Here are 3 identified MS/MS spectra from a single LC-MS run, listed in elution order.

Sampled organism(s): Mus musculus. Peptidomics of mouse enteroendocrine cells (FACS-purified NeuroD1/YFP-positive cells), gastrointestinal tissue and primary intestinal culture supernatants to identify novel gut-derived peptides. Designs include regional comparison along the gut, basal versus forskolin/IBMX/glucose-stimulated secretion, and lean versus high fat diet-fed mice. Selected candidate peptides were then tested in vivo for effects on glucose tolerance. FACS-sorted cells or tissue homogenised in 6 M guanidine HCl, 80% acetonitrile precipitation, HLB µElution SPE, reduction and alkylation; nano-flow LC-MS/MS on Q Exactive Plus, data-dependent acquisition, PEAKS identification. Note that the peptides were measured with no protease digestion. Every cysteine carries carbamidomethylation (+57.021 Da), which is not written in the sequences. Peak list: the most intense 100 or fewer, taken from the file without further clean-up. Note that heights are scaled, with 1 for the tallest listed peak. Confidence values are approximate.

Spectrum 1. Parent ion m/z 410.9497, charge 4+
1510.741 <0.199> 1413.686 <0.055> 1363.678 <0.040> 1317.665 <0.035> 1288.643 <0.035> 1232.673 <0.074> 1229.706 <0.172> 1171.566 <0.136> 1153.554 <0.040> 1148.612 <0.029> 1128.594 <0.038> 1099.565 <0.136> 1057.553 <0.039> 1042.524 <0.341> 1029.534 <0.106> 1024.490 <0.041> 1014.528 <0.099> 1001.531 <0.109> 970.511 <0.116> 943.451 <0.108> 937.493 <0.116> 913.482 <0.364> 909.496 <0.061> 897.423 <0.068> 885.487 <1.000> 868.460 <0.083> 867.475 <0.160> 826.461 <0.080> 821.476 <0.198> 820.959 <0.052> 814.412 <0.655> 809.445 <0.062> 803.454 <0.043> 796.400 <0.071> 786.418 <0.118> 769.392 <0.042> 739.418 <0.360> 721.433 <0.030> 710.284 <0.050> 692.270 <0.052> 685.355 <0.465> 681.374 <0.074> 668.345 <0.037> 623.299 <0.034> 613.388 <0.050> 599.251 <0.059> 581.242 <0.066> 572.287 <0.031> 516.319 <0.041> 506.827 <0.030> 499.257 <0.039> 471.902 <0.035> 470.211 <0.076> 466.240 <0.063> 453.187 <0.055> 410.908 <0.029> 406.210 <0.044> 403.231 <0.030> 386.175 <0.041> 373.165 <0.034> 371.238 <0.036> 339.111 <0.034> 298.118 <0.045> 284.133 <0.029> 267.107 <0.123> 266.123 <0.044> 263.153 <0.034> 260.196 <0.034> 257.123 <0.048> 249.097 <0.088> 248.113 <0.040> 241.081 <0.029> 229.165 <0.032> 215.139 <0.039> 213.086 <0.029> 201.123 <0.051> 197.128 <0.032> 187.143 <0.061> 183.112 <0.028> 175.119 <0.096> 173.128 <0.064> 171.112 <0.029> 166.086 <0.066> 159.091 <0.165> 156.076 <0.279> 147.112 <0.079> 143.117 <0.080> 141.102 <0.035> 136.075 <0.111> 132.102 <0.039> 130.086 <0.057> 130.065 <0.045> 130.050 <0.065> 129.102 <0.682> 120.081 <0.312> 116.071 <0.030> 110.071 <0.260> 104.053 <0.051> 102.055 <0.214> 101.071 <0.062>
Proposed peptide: RRKEDEVEEWQH (prob. 99%)
Elemental formula: C69H105N23O24
Protein match: Ezrin (Ezr, P26040)
Assigned peaks: a7 885.487, b6 814.412, b7 913.482, b8 1042.524, y1 156.076, imm(H) 110.071, imm(E) 102.055, imm(W) 159.091, b9 1171.566, y2-NH3 267.107, a6 786.418, a8 1014.528, y3 470.211, b6-H2O 796.400, y4-H2O 581.242, imm(Q) 101.071, y4 599.251, y3-NH3 453.187, y5-H2O 710.284, y2-H2O 266.123, b9-H2O 1153.554, b5-NH3 668.345, y2 284.133

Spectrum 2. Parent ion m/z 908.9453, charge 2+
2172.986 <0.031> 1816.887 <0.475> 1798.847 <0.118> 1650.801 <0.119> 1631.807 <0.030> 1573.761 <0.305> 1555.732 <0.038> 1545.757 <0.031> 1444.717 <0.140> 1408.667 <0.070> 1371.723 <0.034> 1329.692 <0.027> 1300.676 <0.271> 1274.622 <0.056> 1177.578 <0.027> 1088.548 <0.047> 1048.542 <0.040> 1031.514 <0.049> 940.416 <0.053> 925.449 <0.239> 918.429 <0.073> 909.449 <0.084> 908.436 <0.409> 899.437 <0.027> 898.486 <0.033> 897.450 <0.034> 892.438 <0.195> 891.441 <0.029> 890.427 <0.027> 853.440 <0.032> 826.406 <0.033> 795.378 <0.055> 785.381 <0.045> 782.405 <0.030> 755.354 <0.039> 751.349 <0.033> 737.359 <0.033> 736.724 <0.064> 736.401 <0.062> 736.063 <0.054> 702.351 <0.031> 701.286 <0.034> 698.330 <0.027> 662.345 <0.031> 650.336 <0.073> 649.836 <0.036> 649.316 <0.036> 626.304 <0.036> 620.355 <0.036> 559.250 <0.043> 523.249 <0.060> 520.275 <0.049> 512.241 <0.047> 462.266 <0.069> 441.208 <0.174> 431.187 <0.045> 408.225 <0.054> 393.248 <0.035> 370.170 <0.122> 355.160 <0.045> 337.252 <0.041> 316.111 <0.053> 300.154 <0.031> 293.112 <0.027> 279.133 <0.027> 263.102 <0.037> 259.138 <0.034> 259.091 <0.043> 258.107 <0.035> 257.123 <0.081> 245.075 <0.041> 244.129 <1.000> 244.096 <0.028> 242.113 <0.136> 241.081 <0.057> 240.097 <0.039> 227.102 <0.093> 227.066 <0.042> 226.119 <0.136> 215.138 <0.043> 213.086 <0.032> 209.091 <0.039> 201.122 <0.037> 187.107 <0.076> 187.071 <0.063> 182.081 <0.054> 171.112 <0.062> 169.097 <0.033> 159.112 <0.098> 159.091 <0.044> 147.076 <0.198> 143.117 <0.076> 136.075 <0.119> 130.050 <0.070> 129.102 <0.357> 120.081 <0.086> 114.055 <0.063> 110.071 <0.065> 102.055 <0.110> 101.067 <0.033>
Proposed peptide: GLEGPWERPPPLDEPQ (prob. 99%)
Elemental formula: C82H121N21O26
Protein match: Protein phosphatase 1 regulatory subunit 1B (Ppp1r1b, Q60829)
Assigned peaks: y2 244.129, p 1816.887, b14 1573.761, b8 925.449, y1 147.076, y8 892.438, b13 1444.717, y2-H2O 226.119, imm(E) 102.055, y2-NH3 227.102, a2 143.117, y1-NH3 130.050, b2 171.112, y7 795.378, int PPPLD 520.275, y9-NH3 1031.514, y3-H2O 355.160, imm(W) 159.091, y9 1048.542, b14-H2O 1555.732, int PPPLDE 649.316, a8 897.450, b3 300.154, a14 1545.757, b12 1329.692, y6 698.330, y10 1177.578

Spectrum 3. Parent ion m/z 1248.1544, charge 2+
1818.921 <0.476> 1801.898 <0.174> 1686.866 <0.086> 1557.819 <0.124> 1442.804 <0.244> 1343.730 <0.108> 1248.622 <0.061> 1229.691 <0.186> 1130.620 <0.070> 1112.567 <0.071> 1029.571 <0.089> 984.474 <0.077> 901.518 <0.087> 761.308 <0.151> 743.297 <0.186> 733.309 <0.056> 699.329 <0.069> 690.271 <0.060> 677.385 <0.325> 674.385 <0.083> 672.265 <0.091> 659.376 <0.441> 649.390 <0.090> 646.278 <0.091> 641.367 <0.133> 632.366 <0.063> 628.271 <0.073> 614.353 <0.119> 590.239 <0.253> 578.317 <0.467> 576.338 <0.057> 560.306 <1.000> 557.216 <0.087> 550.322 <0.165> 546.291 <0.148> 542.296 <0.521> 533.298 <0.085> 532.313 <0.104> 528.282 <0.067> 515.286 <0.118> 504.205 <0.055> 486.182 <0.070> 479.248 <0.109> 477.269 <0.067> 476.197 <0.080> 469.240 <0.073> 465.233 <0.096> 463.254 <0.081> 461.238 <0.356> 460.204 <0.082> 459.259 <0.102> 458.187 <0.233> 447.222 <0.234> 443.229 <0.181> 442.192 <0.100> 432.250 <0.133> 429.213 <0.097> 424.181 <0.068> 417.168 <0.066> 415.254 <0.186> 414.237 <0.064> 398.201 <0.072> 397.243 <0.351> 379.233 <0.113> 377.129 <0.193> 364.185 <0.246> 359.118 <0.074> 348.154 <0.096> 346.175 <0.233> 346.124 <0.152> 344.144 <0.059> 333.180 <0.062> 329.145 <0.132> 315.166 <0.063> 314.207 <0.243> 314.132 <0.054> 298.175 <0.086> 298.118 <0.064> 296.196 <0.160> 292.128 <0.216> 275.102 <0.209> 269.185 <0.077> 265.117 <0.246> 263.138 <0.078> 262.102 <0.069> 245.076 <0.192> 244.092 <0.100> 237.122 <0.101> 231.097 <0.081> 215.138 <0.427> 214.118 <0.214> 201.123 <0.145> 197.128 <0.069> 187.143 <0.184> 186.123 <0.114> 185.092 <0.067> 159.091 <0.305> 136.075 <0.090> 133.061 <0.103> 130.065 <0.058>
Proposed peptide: TLVTYVPVTTFKNLQTVNVDEN (prob. 90%)
Elemental formula: C112H179N27O37
Protein match: Large ribosomal subunit protein eL31 (Rpl31, P62900)
Assigned peaks: b5-H2O 560.306, y16 1818.921, b5 578.317, b6-H2O 659.376, b2 215.138, int TYVP 461.238, b4-H2O 397.243, b6 677.385, y5 590.239, int VTY 364.185, b3 314.207, y4-H2O 458.187, int VTY-H2O 346.175, y3 377.129, y2-NH3 245.076, b4 415.254, a2 187.143, y16-NH3 1801.898, a5 550.322, b3-H2O 296.196, int PVTTF 546.291, int NVD 329.145, y1 133.061, int YVPV 459.259, y2-H2O 244.092, a6 649.390, imm(Y) 136.075, int PVT 298.175, int PVTTFK 674.385, int VTYV 463.254, y4 476.197, y3-H2O 359.118, b2-H2O 197.128, y2 262.102, int LVTY 477.269, int TVN 315.166, int VDE 344.144